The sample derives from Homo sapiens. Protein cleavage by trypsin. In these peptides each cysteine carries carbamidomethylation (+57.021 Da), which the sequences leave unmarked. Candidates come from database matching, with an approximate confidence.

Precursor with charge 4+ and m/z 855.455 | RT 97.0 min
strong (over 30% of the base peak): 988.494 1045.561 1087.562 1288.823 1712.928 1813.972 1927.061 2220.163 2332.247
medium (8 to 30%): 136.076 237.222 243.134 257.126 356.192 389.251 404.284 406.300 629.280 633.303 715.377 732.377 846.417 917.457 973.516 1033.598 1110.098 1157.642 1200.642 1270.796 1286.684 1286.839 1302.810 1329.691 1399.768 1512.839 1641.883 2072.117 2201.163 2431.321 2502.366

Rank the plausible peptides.
VGAGAPVYMAAVLEYLTAEILELAGNAARDNKK
Certainty: 99%
Also possible: none

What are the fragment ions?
[(389.251, "y3"), (973.516, "y9"), (1157.642, "y11"), (1286.684, "y12"), (1399.768, "y13"), (1512.839, "y14"), (1641.883, "y15"), (1712.928, "y16"), (1813.972, "y17"), (1927.061, "y18"), (1045.561, "y19++"), (1110.098, "y20++"), (2332.247, "y21"), (2431.321, "y22"), (2502.366, "y23"), (356.192, "b5"), (715.377, "b8"), (846.417, "b9"), (917.457, "b10"), (988.494, "b11"), (1087.562, "b12"), (1200.642, "b13"), (1329.691, "b14"), (2072.117, "y19-H2O"), (2201.163, "y20-H2O"), (243.134, "int LE"), (257.126, "int NAA"), (633.303, "int PVYMAA"), (136.076, "imm Y")]

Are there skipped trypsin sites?
Missed cleavages: 2; C-terminal to R29 and K32.

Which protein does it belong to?
Histone H2A type 2-A (H2AC18, Q6FI13), residues 44 to 76 (other genes whose proteins hold it: 1).

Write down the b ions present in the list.
b5, b8, b9, b10, b11, b12, b13 and b14.